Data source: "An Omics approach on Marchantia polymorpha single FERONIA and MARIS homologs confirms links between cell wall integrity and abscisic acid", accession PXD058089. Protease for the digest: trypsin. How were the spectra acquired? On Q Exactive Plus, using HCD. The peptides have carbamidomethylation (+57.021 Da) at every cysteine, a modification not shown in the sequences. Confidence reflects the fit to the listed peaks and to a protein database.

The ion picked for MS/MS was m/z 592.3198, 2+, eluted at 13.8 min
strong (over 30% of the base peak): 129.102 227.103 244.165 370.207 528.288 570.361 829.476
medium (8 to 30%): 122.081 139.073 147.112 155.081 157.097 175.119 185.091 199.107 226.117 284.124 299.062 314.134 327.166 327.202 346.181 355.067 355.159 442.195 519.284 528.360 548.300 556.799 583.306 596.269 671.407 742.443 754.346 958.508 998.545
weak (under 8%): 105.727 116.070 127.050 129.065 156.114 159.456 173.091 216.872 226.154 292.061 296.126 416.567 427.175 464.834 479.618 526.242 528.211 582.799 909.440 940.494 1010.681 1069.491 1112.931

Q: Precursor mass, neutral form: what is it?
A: From (m/z − 1.00728) × 2 we get 1182.625 Da.

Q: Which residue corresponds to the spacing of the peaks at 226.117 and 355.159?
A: The gap amounts to 129.042; the matching residue is glutamate (E) at residue mass 129.043.

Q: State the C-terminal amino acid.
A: Lysine, K.

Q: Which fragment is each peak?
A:
mz,ion
147.112,y(1)
244.165,y(2)
570.361,y(5)
671.407,y(6)
742.443,y(7)
829.476,y(8)
958.508,y(9)
528.288,y(10)^2
556.799,y(11)^2
129.065,b(2)
226.117,b(3)
355.159,b(4)
442.195,b(5)
129.102,y(1)-18
226.154,y(2)-18
327.202,y(6)-18^2
519.284,y(10)-18^2
596.269,b(7)-18
327.166,a(4)
583.306,p-18^2
155.081,int(GP)
173.091,int(AT)
199.107,int(TP)
227.103,int(PE)
284.124,int(GPE)
314.134,int(PES)

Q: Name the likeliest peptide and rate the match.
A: AGPESATPTKPK
Estimated confidence: 99%

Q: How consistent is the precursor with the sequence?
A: m/z calculated: 592.3195. Resulting error: +0.5 ppm.

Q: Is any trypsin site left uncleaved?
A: No, none.